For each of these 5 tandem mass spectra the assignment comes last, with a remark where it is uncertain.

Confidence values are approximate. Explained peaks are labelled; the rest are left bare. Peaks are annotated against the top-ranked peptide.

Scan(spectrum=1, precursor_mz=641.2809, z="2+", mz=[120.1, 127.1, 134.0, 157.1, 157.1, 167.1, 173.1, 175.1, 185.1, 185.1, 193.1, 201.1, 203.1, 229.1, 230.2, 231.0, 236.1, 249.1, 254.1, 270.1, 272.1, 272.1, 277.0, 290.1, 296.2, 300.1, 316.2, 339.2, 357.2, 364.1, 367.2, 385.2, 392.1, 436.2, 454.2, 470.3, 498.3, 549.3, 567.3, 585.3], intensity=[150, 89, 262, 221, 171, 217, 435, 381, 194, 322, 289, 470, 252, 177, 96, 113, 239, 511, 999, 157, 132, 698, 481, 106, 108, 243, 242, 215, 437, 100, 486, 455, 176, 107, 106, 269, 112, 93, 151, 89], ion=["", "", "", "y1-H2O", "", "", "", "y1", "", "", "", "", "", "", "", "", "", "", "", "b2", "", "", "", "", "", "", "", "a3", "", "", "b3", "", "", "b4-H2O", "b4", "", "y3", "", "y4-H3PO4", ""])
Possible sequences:
* RIPSYS(+79.97)RS(+79.97)R (prob. 0.55)
* RIPS(+79.97)YSRS(+79.97)R (prob. 0.20)
* RIPS(+79.97)YS(+79.97)RSR (prob. 0.10)
* RIPSY(+79.97)SRS(+79.97)R (prob. 0.05)
These differ only in where the modification sits.

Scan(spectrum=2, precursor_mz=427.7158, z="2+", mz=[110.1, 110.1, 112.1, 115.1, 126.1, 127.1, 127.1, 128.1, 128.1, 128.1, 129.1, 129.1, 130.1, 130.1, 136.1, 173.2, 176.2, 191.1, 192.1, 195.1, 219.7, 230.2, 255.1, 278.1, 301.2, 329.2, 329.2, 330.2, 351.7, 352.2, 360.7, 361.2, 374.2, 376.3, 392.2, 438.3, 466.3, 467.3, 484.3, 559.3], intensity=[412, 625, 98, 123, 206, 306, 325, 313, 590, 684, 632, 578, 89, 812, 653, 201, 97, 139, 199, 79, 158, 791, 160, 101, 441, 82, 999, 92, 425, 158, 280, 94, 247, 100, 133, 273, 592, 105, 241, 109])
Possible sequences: no reliable match

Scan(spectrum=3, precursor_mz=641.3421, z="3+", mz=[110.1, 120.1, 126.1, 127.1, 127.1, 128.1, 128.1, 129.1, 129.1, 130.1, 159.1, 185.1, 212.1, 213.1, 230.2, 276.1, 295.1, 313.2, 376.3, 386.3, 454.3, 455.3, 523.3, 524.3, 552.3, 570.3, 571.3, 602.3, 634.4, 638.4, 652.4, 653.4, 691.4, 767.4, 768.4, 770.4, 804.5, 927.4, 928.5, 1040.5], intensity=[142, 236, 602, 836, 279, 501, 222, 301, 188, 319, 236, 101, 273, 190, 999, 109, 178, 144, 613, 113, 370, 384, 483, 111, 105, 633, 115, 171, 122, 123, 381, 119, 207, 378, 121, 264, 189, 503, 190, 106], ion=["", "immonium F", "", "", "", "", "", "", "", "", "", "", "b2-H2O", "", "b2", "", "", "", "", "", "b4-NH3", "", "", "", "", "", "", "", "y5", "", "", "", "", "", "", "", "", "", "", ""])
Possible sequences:
* TQKITKFIT(+79.97)FDMKLK (prob. 0.45)
* TQKIT(+79.97)KFITFDMKLK (prob. 0.20)
These differ only in where the modification sits.

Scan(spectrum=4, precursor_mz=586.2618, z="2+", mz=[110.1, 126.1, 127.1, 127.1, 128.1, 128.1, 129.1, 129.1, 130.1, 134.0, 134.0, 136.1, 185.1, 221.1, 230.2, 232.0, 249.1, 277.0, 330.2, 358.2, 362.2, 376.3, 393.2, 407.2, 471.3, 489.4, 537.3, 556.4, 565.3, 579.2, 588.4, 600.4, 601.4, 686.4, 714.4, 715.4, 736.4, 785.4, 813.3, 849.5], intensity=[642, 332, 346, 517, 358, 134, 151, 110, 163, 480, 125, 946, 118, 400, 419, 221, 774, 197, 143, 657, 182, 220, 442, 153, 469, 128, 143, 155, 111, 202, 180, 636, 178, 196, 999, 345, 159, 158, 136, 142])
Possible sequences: not identified

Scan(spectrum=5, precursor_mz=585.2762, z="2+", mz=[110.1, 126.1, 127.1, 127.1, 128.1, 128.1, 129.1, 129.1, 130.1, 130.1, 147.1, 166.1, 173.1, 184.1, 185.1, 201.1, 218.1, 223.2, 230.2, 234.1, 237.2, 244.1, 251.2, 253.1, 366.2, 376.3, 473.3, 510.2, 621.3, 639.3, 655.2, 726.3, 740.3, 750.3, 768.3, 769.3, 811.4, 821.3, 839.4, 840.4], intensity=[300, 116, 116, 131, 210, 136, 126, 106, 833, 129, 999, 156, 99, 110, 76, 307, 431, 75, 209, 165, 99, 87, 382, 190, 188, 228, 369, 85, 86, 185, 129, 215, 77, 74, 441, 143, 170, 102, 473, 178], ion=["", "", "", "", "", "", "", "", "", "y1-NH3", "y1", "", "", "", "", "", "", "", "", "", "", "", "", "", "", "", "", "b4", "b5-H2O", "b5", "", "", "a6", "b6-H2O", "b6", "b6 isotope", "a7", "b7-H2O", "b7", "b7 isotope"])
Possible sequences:
* KAT(+79.97)Q(+0.98)EEAAIK (prob. 0.90)
* KAT(+79.97)Q(+0.98)EEAIAK (prob. 0.05)
The peaks leave doubt about the order of one residue pair.

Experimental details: The sample comes from Mus musculus. Fragments were measured at unit resolution, so match them within 0.5 m/z.